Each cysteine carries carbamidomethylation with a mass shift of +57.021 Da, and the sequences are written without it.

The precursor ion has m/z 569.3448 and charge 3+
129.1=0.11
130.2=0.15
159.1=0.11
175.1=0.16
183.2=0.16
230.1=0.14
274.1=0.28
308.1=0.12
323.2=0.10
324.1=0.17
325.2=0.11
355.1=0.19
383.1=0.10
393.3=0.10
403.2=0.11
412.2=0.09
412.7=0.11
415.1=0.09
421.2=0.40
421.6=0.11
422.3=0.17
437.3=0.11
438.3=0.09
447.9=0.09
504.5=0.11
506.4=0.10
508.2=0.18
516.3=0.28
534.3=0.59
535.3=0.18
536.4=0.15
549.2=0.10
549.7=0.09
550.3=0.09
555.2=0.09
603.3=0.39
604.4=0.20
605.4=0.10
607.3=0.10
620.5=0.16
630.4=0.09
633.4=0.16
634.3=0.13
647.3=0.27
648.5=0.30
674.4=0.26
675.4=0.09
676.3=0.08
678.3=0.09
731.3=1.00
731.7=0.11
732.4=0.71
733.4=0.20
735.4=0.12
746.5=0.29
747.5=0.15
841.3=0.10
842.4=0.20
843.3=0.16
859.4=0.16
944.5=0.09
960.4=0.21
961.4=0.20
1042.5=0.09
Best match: LPPLLLVTQGASLEVR
Confidence: very strong, 99%
Calculated mass: 1705.0138 Da
Mass error: -0.7 ppm
Share of listed intensity explained: 46%
Bonds covered: 11 of 15
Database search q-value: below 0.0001
Precursor neutral mass: 1705.013 Da
Order not shown by the fragments: L1-P3, L6-V7, S12-L13
Peak identities: 175.1 [y1]; 274.1 [y2]; 308.1 [b3]; 393.3 [a4]; 403.2 [y3]; 421.2 [b4]; 516.3 [y4 or b5-H2O]; 534.3 [b5]; 535.3 [b5 isotope]; 603.3 [y5]; 604.4 [y5 isotope]; 674.4 [y6]; 675.4 [y6 isotope]; 731.3 [y7]; 746.5 [b7]; 747.5 [b7 isotope]; 842.4 [y8-NH3]; 859.4 [y8]; 960.4 [y9]; 1042.5 [y10-NH3]

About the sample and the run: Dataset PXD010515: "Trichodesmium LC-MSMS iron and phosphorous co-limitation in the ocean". The material is from Trichodesmium erythraeum IMS101. Sample conditions: strain: IMS101. The protease used was trypsin. Instrument for these spectra: Orbitrap Fusion. Fragment masses are of low resolution, good to about 0.5 m/z.